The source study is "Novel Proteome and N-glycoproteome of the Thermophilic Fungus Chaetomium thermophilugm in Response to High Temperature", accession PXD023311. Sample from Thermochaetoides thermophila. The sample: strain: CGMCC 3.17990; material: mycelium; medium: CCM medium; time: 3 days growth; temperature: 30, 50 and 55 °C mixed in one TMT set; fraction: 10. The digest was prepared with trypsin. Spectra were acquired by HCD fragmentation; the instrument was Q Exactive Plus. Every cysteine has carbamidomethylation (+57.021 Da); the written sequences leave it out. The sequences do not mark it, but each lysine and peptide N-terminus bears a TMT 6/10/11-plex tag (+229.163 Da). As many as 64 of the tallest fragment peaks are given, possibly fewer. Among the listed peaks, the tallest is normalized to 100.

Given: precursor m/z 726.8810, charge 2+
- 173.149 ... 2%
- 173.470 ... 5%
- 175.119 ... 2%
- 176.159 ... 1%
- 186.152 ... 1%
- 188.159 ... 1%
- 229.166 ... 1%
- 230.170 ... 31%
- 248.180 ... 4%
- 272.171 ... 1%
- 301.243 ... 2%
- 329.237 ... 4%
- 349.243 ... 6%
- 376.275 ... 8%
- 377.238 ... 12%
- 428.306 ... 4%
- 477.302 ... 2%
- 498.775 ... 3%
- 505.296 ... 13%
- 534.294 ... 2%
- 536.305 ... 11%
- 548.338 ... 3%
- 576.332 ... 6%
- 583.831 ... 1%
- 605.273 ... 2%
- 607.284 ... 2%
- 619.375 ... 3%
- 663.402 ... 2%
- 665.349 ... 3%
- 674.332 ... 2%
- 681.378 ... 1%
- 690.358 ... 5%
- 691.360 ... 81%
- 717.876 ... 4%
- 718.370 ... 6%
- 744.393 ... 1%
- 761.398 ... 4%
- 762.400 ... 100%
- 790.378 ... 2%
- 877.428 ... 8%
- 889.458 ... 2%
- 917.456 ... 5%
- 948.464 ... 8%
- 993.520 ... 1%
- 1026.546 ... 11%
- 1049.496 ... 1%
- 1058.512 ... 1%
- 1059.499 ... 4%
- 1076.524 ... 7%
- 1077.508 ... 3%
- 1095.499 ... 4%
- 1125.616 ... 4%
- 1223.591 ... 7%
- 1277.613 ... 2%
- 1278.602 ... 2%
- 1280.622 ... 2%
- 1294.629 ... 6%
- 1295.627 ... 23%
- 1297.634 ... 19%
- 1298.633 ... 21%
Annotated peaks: cleaved tag at 230.170, a1 at 349.243, y1 at 376.275, b1 at 377.238, a2 at 477.302, b2 at 505.296, y2 at 536.305, a3 at 548.338, b3 at 576.332, y3 at 665.349, b4-NH3 at 674.332, b4 at 691.360, p-H2O^2 at 717.876, p-NH3^2 at 718.370, y4-H2O at 744.393, y4 at 762.400, y5 at 877.428, a6 at 889.458, b6 at 917.456, y6 at 948.464, y7-H2O at 1058.512, y7-NH3 at 1059.499, y7 at 1076.524
Peptide call: FQADPECK, 0.99
Chemical formula: C58[13C]8H103N13[15N]2O19S
Mass error: -0.7 ppm
Matched intensity: 67%
Bond coverage: 7 of 7
Species: Chaetomium thermophilum
Order taken from the database: none